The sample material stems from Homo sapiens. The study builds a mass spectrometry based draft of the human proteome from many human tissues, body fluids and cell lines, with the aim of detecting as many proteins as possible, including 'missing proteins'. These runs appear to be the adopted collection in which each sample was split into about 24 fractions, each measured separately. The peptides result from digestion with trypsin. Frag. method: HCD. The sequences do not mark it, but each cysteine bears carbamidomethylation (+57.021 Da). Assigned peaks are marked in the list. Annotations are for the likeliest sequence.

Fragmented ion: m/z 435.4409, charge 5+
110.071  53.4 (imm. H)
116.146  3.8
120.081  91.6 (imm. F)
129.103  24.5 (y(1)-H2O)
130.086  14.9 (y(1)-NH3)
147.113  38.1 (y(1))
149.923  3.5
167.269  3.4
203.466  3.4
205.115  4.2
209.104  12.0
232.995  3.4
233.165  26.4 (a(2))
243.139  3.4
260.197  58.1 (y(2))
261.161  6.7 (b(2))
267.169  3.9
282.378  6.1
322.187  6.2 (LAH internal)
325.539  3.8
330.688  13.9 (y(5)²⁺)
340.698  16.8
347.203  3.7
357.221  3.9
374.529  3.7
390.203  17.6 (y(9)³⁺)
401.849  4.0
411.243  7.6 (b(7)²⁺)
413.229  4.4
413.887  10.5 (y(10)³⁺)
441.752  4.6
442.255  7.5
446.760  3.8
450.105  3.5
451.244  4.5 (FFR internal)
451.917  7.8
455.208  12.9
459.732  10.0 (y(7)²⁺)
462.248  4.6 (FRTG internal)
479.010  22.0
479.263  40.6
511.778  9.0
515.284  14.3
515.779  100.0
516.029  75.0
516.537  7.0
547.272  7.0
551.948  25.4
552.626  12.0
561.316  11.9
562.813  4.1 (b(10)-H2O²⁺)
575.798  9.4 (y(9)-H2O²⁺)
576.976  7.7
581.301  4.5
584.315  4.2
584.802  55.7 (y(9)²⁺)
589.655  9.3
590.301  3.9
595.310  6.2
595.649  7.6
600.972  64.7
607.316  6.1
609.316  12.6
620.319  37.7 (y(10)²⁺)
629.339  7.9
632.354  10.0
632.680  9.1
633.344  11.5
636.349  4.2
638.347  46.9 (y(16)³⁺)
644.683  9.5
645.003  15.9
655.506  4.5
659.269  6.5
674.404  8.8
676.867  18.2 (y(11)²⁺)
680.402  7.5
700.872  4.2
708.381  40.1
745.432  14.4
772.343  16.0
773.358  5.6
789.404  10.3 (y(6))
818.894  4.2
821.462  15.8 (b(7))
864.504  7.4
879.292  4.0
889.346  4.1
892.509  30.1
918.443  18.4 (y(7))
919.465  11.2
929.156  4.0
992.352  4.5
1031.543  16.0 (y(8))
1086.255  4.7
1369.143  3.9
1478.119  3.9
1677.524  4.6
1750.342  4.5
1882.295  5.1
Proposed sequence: IFFRTGVLAHLEEERDLK 99%
Modified residues: none; Calculated monoisotopic mass: 2172.1691 Da; Intensity explained: 42%; Backbone bonds with an ion: 10 of 17; Observed mass: 2172.168 Da; Residues the ladder does not order: I1-F2, F3-V7, E14-D16